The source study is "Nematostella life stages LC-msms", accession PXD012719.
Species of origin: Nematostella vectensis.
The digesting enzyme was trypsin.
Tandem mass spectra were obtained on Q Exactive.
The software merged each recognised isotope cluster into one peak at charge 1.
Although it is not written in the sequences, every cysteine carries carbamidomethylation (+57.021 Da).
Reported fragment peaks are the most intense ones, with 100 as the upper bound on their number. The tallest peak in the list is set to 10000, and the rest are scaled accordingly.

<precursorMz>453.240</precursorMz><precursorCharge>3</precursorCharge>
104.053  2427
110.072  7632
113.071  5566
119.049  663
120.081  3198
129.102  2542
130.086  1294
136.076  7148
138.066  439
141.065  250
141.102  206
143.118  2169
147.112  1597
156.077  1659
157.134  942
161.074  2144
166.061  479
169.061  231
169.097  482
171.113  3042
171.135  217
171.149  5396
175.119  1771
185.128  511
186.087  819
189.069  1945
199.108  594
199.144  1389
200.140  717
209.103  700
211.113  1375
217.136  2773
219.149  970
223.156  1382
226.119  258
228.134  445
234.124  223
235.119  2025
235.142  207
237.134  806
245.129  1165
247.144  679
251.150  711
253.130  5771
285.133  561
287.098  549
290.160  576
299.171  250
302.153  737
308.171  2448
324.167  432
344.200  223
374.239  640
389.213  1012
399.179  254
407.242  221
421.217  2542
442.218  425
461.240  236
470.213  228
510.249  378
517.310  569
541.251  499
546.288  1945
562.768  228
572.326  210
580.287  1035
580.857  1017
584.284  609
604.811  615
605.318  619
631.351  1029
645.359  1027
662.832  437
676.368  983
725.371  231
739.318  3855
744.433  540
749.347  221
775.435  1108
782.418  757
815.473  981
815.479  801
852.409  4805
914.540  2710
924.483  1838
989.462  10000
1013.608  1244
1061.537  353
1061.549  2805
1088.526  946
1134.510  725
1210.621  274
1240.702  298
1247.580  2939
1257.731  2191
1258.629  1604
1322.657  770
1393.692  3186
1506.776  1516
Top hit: VVAVHIDNGFMR (confidence 99%)
Modified residues: none; Monoisotopic mass: 1356.6972 Da; Intensity explained: 33%; Cleavages seen: 8 of 11; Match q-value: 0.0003; From protein: GMP synthase (glutamine-hydrolyzing) (NEMVEDRAFT_v1g191624, A7SNA7); Species: Nematostella vectensis; Precursor neutral mass: 1356.698 Da
Annotated peaks:
104.053 immonium M
110.072 immonium H
120.081 immonium F
171.149 a2
175.119 y1
199.144 b2
287.098 internal DNG
308.171 internal AVH
407.242 internal VAVH
510.249 y4
580.287 y10 2+
739.318 y6
852.409 y7
989.462 y8
1088.526 y9
1258.629 y11